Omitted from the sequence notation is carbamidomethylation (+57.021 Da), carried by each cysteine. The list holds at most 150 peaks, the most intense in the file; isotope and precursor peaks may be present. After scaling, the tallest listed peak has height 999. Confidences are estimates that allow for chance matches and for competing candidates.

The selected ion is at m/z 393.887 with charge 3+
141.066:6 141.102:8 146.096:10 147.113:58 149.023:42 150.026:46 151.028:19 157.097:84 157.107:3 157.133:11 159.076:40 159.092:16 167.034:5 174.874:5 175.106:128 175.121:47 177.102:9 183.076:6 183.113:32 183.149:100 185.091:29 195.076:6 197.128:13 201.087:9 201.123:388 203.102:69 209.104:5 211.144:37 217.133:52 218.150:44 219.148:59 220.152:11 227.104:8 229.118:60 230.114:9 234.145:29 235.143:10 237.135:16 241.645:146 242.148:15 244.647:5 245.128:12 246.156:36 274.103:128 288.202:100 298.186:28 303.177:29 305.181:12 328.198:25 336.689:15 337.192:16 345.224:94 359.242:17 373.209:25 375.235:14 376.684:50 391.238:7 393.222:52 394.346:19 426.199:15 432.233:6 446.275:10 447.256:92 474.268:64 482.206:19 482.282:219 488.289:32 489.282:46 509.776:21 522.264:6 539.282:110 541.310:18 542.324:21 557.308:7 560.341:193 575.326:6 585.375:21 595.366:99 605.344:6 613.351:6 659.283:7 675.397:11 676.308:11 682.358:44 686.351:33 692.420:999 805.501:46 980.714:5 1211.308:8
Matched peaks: y1 = 175.121 | y2 = 246.156 | y3 = 345.224 | y4 = 482.282 | y4^2+ = 241.645 | y5 = 595.366 | y5^2+ = 298.186 | y6 = 692.420 | y7 = 805.501 | y9^2+ = 489.282 | b2 = 203.102 | y1-H2O = 157.107 | y3-NH3 = 328.198 | y6-NH3 = 675.397 | b2-H2O = 185.091 | a2 = 175.106 | internal TG-H2O = 141.066 | internal TG = 159.076 | internal IP-CO = 183.149 | internal DI-CO = 201.123 | internal IP = 211.144 | internal DI = 229.118 | internal HV = 237.135 | internal TGD = 274.103 | y4^2+ M+1 = 242.148
Proposed sequence: TTGDIPLHVAR - 99%
Modified residues: none; Formula: C51H86N16O16; Monoisotopic mass: 1178.6408 Da; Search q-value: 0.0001; Taxon: Caenorhabditis elegans; Precursor neutral mass: 1178.639 Da; Residues the ladder does not order: G3-D4

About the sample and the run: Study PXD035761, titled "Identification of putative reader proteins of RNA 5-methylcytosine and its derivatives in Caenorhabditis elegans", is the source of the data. Sample origin: Caenorhabditis elegans. Recorded for this sample: material: whole worm lysate, RNA bait pulldown; time: gravid adult; medium: NGM plates with E. coli HB101. Proteolysis: trypsin. Spectra from Q Exactive. Fragment m/z values are singly charged equivalents where a charge could be assigned, and as recorded otherwise.